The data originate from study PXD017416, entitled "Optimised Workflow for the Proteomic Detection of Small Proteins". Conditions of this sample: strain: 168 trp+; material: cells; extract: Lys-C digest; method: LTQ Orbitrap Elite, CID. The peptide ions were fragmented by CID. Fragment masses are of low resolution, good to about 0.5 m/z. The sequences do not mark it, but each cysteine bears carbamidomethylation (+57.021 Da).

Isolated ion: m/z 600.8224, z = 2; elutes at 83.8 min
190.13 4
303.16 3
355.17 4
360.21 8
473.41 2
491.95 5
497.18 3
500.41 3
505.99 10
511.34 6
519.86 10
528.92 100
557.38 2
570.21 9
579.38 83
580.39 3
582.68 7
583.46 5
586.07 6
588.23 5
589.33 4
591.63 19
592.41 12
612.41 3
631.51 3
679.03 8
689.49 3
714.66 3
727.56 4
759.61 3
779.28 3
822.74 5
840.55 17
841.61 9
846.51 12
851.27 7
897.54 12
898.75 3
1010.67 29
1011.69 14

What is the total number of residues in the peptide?
Peptide length = 10 residues.

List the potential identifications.
[Carbamyl]-TPLSQYLAHK
How sure: 90%

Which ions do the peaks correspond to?
- y9-H2O^2, 519.86
- y9^2, 528.92
- b5, 570.21
- parent-H2O^2, 591.63
- y5, 631.51
- y6, 759.61
- y7 or b7, 846.51

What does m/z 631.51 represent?
What appears at m/z 631.51 is y5, namely the last 5 residues (YLAHK), charge 1+.

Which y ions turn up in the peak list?
y5, y6 and y9.

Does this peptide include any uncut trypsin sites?
Missed cleavages: none.